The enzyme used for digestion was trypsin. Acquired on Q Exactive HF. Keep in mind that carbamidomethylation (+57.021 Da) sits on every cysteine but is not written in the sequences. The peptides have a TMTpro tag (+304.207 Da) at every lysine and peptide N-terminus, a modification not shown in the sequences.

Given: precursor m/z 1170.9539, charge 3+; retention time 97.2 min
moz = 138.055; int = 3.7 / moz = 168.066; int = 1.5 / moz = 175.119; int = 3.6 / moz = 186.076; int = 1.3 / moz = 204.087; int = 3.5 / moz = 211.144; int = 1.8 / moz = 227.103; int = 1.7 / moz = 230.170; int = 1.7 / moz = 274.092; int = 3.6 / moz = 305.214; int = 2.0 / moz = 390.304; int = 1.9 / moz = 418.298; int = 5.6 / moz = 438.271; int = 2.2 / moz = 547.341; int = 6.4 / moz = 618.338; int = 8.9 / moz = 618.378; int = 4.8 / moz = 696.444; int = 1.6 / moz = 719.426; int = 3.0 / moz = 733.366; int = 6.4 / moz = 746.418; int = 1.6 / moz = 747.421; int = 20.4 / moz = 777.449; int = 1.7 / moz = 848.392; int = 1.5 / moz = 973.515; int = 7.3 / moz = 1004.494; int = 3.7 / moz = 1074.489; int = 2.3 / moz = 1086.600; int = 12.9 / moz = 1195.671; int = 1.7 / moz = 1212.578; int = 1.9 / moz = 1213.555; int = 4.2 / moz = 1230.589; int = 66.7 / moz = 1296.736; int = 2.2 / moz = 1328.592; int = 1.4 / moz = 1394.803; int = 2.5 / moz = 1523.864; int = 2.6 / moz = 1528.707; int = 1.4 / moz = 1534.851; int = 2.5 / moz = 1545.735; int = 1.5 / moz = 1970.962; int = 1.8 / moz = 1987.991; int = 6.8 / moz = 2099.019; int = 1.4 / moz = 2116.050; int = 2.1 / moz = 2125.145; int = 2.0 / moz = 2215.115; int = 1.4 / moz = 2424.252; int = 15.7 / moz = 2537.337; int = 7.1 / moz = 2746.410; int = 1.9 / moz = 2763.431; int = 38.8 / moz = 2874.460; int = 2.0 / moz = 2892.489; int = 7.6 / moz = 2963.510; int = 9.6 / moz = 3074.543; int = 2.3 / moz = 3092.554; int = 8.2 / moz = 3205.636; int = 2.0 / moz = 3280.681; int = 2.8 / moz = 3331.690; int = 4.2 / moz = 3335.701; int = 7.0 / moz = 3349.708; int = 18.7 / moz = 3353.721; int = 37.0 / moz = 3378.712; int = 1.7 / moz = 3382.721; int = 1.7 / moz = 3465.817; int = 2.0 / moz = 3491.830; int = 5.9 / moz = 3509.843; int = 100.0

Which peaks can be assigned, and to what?
y1 at 175.119, cleaved tag at 305.214, a1 at 390.304, b1 at 418.298, internal-PLVQ at 438.271, b2 at 547.341, y6 at 618.338, b3 at 618.378, a4 at 719.426, y7 at 733.366, b4 at 747.421, y8 at 848.392, b6 at 973.515, y9 at 1004.494, b7 at 1086.600, y11-H2O at 1212.578, y11-NH3 at 1213.555, y11 at 1230.589, b9 at 1296.736, y12-NH3 at 1328.592, b11 at 1523.864, y14-NH3 at 1528.707, y14 at 1545.735, y18-NH3 at 1970.962, y18 at 1987.991, y19-NH3 at 2099.019, y19 at 2116.050, y20 at 2215.115, y25-H2O at 2746.410

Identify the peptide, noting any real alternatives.
LEAEPELPLVQPVFVTVDPERDDVAAMAR
ID confidence: 99%

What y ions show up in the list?
y1, y6, y7, y8, y9, y11, y14, y18, y19 and y20.

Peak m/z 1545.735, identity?
The signal at m/z 1545.735 corresponds to y14, namely the last 14 residues (TVDPERDDVAAMAR), charge 1+.

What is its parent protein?
Thymidine phosphorylase (Sco2, A0A8I5ZWG1), residues 143 to 171 (other genes whose proteins hold it: 1).

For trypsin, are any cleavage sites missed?
missed=1; after R21.